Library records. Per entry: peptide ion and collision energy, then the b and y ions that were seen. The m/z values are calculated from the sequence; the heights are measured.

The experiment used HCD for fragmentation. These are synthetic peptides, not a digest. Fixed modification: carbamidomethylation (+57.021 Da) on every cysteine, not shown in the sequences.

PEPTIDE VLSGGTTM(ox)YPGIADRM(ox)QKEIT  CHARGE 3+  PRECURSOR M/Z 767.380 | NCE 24
120.0655 10 y1
213.1598 400 b2
233.1496 20 y2
300.1918 90 b3
414.2347 10 b5
490.2871 20 y4
554.2768 20 y9++
687.8559 150 y12++
763.3655 10 b8
769.3876 120 y13++
842.9053 90 y14++
893.4291 160 y15++
921.4822 20 y7
943.9529 90 y16++
969.9742 20 b18++
972.4637 150 y17++
1000.9744 300 y18++
1036.5092 50 y8
1044.4905 999 y19++
1101.0325 60 y20++
1107.5463 20 y9
1374.7046 50 y12

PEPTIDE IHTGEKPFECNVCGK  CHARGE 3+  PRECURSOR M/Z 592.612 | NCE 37
147.1128 130 y1
204.1343 320 y2
251.1503 999 b2
352.1979 80 b3
364.1649 549 y3
463.2333 130 y4
507.2126 10 y8++
520.2640 40 b9++
538.2620 40 b5
555.7390 140 y9++
577.2762 150 y5
619.7864 100 y10++
657.3008 20 b11++
666.3569 20 b6
712.8185 50 y12++
737.3069 240 y6
763.3423 150 y13++
831.8718 10 y14++
866.3495 210 y7
1013.4179 160 y8
1110.4707 589 y9
1238.5657 20 y10

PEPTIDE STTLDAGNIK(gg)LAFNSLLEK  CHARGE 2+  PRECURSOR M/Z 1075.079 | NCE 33
147.1128 150 y1
189.0870 70 b2
276.1554 230 y2
290.1347 220 b3
389.2395 360 y3
502.3235 170 y4
518.2457 160 b5
703.3985 460 y6
760.3472 110 b8
780.9409 80 y13++
816.4594 80 y14++
850.4669 490 y7
873.4312 190 b9
873.9729 100 y15++
921.5040 999 y8
1034.5880 919 y9
1276.7260 929 y10
1389.8101 270 y11
1503.8529 180 y12
1560.8744 519 y13
1631.9115 280 y14
1746.9385 210 y15

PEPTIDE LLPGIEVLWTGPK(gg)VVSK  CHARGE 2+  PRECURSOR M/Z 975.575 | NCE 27
147.1128 10 y1
227.1754 30 b2
234.1448 50 y2
333.2133 50 y3
381.2496 30 b4
432.2816 20 y4
494.3337 30 b5
623.3763 20 b6
722.4447 90 b7
728.9116 20 y12++
771.4723 70 y6
828.4938 180 y7
835.5287 50 b8
862.4907 999 y15++
919.0327 30 y16++
929.5414 170 y8
1021.6081 30 b9
1115.6207 280 y9
1122.6558 40 b10
1228.7048 180 y10
1327.7732 60 y11
1456.8158 80 y12
1723.9741 30 y15

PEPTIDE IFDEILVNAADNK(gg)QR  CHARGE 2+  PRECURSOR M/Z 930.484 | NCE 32
175.1190 110 y1
261.1598 120 b2
303.1775 30 y2
376.1867 200 b3
505.2293 529 b4
545.3154 50 y3
618.3134 280 b5
659.3583 270 y4
731.3974 80 b6
774.3853 150 y5
845.4224 290 y6
916.4595 310 y7
1015.5459 40 b9
1030.5024 999 y8
1129.5708 779 y9
1242.6549 679 y10
1355.7390 120 y11
1484.7816 30 y12
1599.8085 50 y13

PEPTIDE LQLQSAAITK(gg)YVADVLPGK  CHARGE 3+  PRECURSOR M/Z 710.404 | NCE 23
204.1343 20 y2
242.1499 609 b2
301.1870 490 y3
355.2340 130 b3
414.2711 80 y4
483.2926 60 b4
513.3395 50 y5
570.3246 30 b5
584.8379 30 b10++
602.3402 70 y10++
628.3665 90 y6
641.3617 40 b6
652.8641 160 y11++
666.3695 50 b11++
699.4036 340 y7
709.4061 50 y12++
712.3988 90 b7
715.9037 40 b12++
744.9247 40 y13++
751.4223 20 b13++
780.4432 60 y14++
798.4720 150 y8
808.9358 60 b14++
823.9592 180 y15++
825.4828 120 b8
858.4700 70 b15++
887.9885 260 y16++
915.0120 60 b16++
926.5306 40 b9
944.5306 999 y17++
961.5353 140 y9
963.5384 30 b17++
1008.5599 40 y18++
1203.6732 20 y10
1304.7208 30 y11
1331.7318 10 b11

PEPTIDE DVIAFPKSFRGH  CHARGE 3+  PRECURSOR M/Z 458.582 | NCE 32
156.0768 60 y1
213.0982 20 y2
215.1026 210 b2
328.1867 30 b3
366.2010 100 y6++
414.7274 999 y7++
488.2616 350 y8++
516.2678 40 y4
523.7802 260 y9++
580.3222 440 y10++
581.3244 60 b10++
603.2997 300 y5
731.3947 130 y6
828.4475 460 y7
975.5159 40 y8
1046.5530 10 y9